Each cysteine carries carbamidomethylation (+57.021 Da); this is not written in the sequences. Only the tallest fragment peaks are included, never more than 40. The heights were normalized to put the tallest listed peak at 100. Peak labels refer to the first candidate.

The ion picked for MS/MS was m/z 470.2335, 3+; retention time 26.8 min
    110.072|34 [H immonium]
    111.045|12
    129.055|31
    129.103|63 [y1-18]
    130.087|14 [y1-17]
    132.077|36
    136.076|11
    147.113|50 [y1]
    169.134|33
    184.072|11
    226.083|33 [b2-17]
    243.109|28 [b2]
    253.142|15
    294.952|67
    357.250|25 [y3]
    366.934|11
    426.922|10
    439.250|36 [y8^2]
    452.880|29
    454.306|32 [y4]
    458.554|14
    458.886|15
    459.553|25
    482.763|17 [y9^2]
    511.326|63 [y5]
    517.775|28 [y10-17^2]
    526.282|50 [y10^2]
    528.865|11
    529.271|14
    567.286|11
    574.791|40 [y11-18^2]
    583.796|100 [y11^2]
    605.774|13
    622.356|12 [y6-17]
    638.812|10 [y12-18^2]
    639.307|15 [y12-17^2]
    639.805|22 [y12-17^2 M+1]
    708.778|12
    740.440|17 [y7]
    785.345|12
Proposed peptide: NQDSSHTQGPPLK
P(correct): 99%
Next best: none
Molecular formula: C58H93N19O22
Calculated monoisotopic mass: 1407.6743 Da
Precursor error: +3.1 ppm
Intensity explained: 64%
From protein: Cyclin-dependent kinase 8 (CDK8, P49336)
Protein positions: 390-402
Taxon: Homo sapiens
Measured neutral mass: 1407.679 Da

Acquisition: Taxonomy: Homo sapiens. MS/MS fragmentation: HCD.